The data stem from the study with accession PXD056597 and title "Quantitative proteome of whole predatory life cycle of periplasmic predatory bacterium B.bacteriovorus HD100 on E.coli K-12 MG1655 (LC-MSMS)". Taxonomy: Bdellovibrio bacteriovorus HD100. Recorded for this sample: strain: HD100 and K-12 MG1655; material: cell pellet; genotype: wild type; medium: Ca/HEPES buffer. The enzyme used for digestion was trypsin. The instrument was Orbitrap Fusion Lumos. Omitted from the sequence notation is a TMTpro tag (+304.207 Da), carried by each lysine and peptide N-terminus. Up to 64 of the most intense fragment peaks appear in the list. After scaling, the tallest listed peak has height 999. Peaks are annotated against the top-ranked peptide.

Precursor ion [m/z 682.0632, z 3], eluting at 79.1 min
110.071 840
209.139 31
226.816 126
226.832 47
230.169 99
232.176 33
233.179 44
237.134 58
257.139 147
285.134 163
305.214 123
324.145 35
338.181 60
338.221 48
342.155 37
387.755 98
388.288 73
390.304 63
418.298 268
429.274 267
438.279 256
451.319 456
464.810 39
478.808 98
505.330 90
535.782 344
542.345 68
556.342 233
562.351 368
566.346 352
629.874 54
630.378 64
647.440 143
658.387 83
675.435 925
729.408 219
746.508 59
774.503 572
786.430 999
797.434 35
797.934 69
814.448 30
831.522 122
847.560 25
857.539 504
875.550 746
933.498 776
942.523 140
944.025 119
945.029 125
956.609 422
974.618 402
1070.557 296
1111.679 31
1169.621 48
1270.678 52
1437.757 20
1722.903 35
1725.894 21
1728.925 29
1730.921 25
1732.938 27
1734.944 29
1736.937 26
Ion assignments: 110.071 [imm. H], 209.139 [int VH-CO], 237.134 [int VH], 257.139 [int HF-CO], 285.134 [int HF], 305.214 [whole tag], 338.181 [int TVH], 342.155 [int HFG], 390.304 [a1], 418.298 [b1], 451.319 [y1], 505.330 [b2], 535.782 [y6 2+], 556.342 [b8 2+], 562.351 [b3], 566.346 [y2], 629.874 [b9 2+], 630.378 [b9 2+ isotope], 647.440 [a4], 658.387 [b10 2+], 675.435 [b4], 729.408 [y3], 746.508 [a5], 774.503 [b5], 786.430 [y4], 797.434 [b12 2+], 847.560 [a6], 857.539 [b6-H2O], 875.550 [b6], 933.498 [y5], 956.609 [b7-H2O], 974.618 [b7], 1070.557 [y6], 1111.679 [b8], 1169.621 [y7], 1270.678 [y8]
First choice: ISGLVTVHFGYDK
Est. probability: 99%
PTMs: only the fixed ones; Formula: C83[13C]14H152N18[15N]4O25; Explained intensity: 82%; Order not fixed by the main ion series: none